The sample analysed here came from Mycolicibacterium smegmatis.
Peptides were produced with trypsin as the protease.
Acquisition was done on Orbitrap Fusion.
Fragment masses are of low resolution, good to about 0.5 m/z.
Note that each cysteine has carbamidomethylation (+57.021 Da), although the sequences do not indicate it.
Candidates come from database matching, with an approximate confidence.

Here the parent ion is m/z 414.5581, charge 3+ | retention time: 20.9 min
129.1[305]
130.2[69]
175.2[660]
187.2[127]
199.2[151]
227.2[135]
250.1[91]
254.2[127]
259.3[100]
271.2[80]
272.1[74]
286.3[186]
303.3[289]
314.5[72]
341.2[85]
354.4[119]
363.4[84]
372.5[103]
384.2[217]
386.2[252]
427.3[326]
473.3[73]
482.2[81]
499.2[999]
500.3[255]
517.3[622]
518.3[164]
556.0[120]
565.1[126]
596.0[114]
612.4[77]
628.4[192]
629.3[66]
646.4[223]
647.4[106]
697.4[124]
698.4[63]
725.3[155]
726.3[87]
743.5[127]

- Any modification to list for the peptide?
  Yes. Mods: acetylation on the N-terminus.

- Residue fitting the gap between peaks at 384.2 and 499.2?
  Between the peaks lies a gap of 115.0, matching aspartate (D), for which the residue mass is 115.0.

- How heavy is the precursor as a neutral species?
  1240.652 Da, where the mass equals 3 times (m/z − 1.00728).

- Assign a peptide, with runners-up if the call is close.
  [Acetyl]-ANRDPETIKR 99%

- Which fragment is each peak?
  {"b(4)": 499.2, "y(1)": 175.2, "y(4)": 517.3, "y(2)": 303.3, "b(4)+i": 500.3, "y(5)": 646.4, "b(3)": 384.2, "y(5)-H2O": 628.4, "y(4)+i": 518.3, "b(6)": 725.3, "y(6)": 743.5, "y(9)²⁺": 565.1, "y(5)+i": 647.4, "y(6)²⁺": 372.5, "y(4)²⁺": 259.3, "b(4)²⁺": 250.1, "b(6)+i": 726.3, "b(6)²⁺ or y(6)-H2O²⁺": 363.4, "b(4)-NH3": 482.2}

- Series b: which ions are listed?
  b3, b4 and b6.

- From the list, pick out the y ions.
  y1, y2, y4, y5, y6 and y9.